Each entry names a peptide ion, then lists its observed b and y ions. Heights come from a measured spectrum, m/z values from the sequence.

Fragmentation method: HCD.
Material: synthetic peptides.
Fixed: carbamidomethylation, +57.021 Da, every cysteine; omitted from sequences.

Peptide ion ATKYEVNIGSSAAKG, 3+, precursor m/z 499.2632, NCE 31
173.092	140	b2
204.134	180	y2
217.124	20	y5²⁺
275.171	130	y3
297.150	30	b5²⁺
301.187	30	b3
345.693	30	y8²⁺
346.208	100	y4
346.684	30	b6²⁺
403.706	70	b7²⁺
433.241	170	y5
464.250	50	b4
520.273	290	y6
577.294	999	y7
593.293	200	b5
662.349	50	y13²⁺
690.378	110	y8
692.361	200	b6
712.873	20	y14²⁺
804.421	80	y9
806.404	360	b7
919.488	20	b8

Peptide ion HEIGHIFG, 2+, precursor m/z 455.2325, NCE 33
223.108	30	y2
267.109	490	b2
287.640	999	b5²⁺
336.192	130	y3
380.193	130	b3
437.214	649	b4
473.251	120	y4
530.272	120	y5
574.273	929	b5
643.356	120	y6
772.399	110	y7

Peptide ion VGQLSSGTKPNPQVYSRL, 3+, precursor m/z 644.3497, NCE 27
132.102	40	y1
157.097	70	b2
285.156	539	b3
288.203	10	y2
375.235	40	y3
398.240	90	b4
431.743	120	y7²⁺
485.272	60	b5
535.285	10	b11²⁺
537.291	40	y9²⁺
538.298	130	y4
601.338	70	y10²⁺
637.367	100	y5
647.841	10	b13²⁺
651.862	40	y11²⁺
680.373	200	y12²⁺
723.889	470	y13²⁺
730.373	10	b8
765.425	20	y6
767.405	999	y14²⁺
823.947	440	y15²⁺
862.478	110	y7
916.487	110	y17²⁺
976.521	20	y8
1069.564	30	b11
1073.574	320	y9

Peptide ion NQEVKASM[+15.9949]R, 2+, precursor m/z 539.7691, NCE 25
243.109	666	b2
372.151	666	b3
471.220	333	b4
480.223	666	y4
482.748	333	y8²⁺
608.318	999	y5
707.387	666	y6
836.429	999	y7

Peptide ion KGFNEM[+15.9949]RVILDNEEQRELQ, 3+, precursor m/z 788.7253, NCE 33
147.076	999	y1
186.124	102	b2
260.160	186	y2
333.192	102	b3
440.211	152	b7²⁺
447.235	34	b4
489.745	152	b8²⁺
545.304	135	y4
546.287	203	b9²⁺
576.278	85	b5
602.829	135	b10²⁺
660.342	305	b11²⁺
673.363	423	y5
717.364	51	b12²⁺
781.885	51	b13²⁺
802.405	271	y6
846.406	85	b14²⁺
894.949	85	y14²⁺
931.448	119	y7
1016.492	68	y16²⁺
1045.491	457	y8
1090.026	102	y17²⁺
1109.550	68	b18²⁺
1118.537	339	y18²⁺
1160.518	220	y9
1204.651	135	b10
1273.602	102	y10

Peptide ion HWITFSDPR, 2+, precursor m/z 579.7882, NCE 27
175.119	30	y1
272.172	999	y2
324.146	230	b2
437.230	80	b3
538.277	20	b4
621.299	20	y5
685.346	20	b5
722.347	70	y6
835.431	170	y7
887.405	450	b7
1021.510	90	y8

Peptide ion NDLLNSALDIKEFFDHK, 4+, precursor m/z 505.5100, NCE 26
147.113	60	y1
230.077	190	b2
284.172	210	y2
343.161	230	b3
399.199	40	y3
431.228	120	y10³⁺
454.907	80	y11³⁺
456.245	70	b4
475.740	50	y7²⁺
483.917	100	y12³⁺
521.932	70	y13³⁺
532.282	240	y8²⁺
546.267	40	y4
559.626	80	y14³⁺
570.288	60	b5
589.796	450	y9²⁺
597.321	70	y15³⁺
635.663	30	y16³⁺
646.338	999	y10²⁺
657.320	130	b6
681.856	210	y11²⁺
693.336	50	y5
725.372	240	y12²⁺
728.357	40	b7
782.394	330	y13²⁺
822.378	90	y6
838.936	90	y14²⁺